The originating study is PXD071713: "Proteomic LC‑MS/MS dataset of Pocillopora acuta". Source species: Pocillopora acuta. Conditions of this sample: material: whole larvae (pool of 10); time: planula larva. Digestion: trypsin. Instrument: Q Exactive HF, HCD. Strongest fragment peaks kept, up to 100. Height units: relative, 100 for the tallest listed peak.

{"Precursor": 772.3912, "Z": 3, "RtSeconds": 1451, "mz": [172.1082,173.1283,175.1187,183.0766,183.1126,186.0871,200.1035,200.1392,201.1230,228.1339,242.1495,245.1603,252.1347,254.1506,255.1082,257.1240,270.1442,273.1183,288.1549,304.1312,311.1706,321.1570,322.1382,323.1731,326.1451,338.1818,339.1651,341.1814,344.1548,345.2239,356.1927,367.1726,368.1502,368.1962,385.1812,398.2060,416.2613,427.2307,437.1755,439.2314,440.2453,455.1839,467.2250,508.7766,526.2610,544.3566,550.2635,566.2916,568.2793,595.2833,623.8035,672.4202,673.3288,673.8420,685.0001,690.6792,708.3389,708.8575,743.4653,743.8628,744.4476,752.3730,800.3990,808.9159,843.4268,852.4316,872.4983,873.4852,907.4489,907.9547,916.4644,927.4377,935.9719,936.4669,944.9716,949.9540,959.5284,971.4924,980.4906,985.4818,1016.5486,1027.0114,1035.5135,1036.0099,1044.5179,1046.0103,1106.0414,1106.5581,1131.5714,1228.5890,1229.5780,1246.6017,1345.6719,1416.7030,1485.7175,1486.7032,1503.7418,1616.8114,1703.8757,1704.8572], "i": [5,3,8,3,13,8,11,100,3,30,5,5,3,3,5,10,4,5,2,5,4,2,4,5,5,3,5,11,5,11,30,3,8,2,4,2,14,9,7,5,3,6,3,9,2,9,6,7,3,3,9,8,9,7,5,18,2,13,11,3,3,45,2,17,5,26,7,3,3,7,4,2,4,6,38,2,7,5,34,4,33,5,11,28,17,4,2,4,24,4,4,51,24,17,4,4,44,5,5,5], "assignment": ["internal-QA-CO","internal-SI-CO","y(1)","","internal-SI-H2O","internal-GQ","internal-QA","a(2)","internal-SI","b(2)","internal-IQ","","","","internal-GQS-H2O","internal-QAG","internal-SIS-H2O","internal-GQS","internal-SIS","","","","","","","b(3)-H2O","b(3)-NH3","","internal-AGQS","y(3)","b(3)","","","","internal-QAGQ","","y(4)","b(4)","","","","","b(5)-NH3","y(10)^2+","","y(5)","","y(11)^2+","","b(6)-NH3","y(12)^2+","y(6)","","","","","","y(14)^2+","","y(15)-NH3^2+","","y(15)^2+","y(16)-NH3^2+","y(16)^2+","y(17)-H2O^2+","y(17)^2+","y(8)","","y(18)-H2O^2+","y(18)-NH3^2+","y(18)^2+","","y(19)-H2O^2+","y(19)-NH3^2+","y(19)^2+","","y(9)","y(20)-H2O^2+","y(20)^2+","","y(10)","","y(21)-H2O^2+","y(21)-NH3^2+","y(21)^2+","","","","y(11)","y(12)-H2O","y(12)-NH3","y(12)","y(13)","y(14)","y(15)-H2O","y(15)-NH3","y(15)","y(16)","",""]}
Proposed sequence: NIQAGQSISAVDDGSEAQKAGLR
Chance of being right: 99%
Modified residues: none | Monoisotopic mass: 2314.1513 Da | Mass error: +0.2 ppm | Matched intensity: 82% | Precursor neutral mass: 2314.152 Da